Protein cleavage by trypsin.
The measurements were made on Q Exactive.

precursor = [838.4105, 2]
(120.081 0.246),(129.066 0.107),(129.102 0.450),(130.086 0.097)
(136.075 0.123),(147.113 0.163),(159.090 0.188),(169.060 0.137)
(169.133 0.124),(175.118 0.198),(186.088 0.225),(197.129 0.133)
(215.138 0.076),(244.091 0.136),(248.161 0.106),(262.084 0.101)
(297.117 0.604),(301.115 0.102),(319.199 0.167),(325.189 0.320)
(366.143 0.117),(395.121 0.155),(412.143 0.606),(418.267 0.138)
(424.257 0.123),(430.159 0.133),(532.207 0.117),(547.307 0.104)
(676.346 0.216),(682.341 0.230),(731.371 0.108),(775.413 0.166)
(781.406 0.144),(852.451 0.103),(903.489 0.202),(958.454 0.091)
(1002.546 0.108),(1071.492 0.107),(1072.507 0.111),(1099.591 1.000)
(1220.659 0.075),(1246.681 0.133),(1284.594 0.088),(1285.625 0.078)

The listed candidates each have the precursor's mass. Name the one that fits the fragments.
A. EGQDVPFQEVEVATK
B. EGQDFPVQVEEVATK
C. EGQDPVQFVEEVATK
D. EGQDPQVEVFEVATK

Answer: B
b and y ions matched in the spectrum: 9 for A, 12 for B, 9 for C and 7 for D.

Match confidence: near certain
Marked peaks: 147.113 y1; 248.161 y2; 319.199 y3; 418.267 y4; 547.307 y5; 676.346 y6; 775.413 y7; 903.489 y8; 1002.546 y9; 1099.591 y10; 1246.681 y11; 430.159 b4; 129.102 y1-18; 130.086 y1-17; 169.060 b2-18; 297.117 b3-18; 412.143 b4-18; 169.133 int(PV-28); 186.088 int(GQ); 197.129 int(PV); 244.091 int(QD); 301.115 int(GQD); 325.189 int(PVQ); 424.257 int(PVQV); 682.341 int(PVQVEE); 120.081 F immonium